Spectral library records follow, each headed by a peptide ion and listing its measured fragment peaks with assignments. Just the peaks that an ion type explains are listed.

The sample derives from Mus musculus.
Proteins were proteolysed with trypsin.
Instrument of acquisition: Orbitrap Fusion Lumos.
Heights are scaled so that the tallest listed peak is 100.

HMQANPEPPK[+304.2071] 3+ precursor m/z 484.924
110.071 21 immonium H
195.113 6 internal-PP
199.107 11 internal-PE-CO
227.102 15 internal-PE
241.111 4 a(2)
269.106 27 b(2)
305.214 15 whole tag
314.146 4 internal-QAN
379.154 25 b(3)-H2O
397.165 15 b(3)
451.319 57 y(1)
468.202 20 b(4)
548.372 100 y(2)
554.250 9 a(5)
565.218 5 b(5)-NH3
582.245 56 b(5)
645.425 49 y(3)
Match probability: 99%

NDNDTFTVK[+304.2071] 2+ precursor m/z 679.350
120.080 16 immonium F
202.082 12 a(2)
212.066 9 b(2)-H2O
213.050 12 b(2)-NH3
217.081 6 internal-DT
221.128 9 internal-TF-CO
230.077 42 b(2)
249.123 7 internal-TF
305.214 23 whole tag
313.114 8 internal-NDT-H2O
327.093 8 b(3)-NH3
331.124 9 internal-NDT
344.119 6 b(3)
345.103 6 internal-DND
442.120 7 b(4)-NH3
451.319 100 y(1)
459.146 6 b(4)
550.387 44 y(2)
651.435 45 y(3)
798.503 19 y(4)
899.550 7 y(5)
Match probability: 99%